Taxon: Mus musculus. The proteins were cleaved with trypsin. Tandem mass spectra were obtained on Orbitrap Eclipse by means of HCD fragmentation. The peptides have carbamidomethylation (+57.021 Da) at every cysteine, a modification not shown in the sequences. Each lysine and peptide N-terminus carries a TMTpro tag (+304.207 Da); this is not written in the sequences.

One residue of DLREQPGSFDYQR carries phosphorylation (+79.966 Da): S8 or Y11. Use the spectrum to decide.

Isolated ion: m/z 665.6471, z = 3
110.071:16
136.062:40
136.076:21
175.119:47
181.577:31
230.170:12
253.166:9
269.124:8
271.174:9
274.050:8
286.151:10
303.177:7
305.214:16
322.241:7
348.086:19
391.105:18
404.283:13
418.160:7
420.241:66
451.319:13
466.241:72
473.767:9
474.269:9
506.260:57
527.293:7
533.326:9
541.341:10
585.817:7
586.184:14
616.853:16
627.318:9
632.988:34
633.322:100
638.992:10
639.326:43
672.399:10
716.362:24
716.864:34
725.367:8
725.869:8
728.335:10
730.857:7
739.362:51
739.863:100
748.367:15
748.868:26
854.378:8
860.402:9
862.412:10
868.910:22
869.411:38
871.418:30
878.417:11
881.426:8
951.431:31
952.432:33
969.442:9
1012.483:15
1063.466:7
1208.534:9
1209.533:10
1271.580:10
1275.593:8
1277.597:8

With the modification on S8 there is a fit to y3 at 466.241 and y5 at 728.335; with it on Y11 there is not. The site is S8, that is, DLREQPGS(+79.97)FDYQR.

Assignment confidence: confident
Peak annotations: 466.24 y3; 420.24 b1; 739.36 y12-H3PO4^2; 175.12 y1; 716.86 b10-H3PO4^2 iso1; 632.99 prec-H3PO4^3; 952.43 y8-H3PO4 iso1; 951.43 y8-H3PO4; 716.36 b10-H3PO4^2; 136.08 imm Y; 305.21 intact tag; 672.40 b3-NH3; 1209.53 y10-H3PO4 iso1; 286.15 y2-NH3; 728.34 y5; 474.27 b5^2 iso1; 533.33 b2; 1208.53 y10-H3PO4; 473.77 b5^2; 854.38 y7-H3PO4; 303.18 y2; 527.29 int. LREQ